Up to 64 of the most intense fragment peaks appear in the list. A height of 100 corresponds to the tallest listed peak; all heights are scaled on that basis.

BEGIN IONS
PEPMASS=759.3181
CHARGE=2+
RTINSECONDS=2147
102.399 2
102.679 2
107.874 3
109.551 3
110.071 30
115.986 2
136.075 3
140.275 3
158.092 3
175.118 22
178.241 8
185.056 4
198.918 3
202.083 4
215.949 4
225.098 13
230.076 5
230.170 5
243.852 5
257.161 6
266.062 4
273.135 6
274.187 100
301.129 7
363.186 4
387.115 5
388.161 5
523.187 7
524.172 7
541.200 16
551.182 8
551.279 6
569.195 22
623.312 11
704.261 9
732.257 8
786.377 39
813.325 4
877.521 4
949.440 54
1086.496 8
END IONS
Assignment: DNDSHYYFSDVR, 99%
Mass error: -0.2 ppm
Explained intensity: 82%
Bond coverage: 7 of 11
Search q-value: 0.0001
Measured neutral mass: 1516.622 Da
Peak labels: 110.07 = imm. H, 136.08 = imm. Y, 158.09 = y1-NH3, 175.12 = y1, 202.08 = a2, 225.10 = SH internal, 230.08 = b2, 257.16 = y2-NH3, 273.14 = HY-CO internal, 274.19 = y2, 301.13 = HY internal, 388.16 = SHY internal, 541.20 = a5, 551.18 = b5-H2O, 569.20 = b5, 623.31 = y5, 704.26 = a6, 732.26 = b6, 786.38 = y6, 949.44 = y7, 1086.50 = y8

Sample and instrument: Taxonomy: Felis catus. Tissue bead-beaten in RIPA, spiked with beta-lactoglobulin, reduced, alkylated, acetone precipitated, trypsin/Lys-C digested, TMT 6-plex labelled, pooled, RP and SCX cleaned; nanoLC-MS/MS on Orbitrap Fusion Lumos, three injections per TMT set. The sample: material: kidney cortex. Peptides were generated by digestion with trypsin. Instrument for these spectra: Orbitrap Fusion Lumos.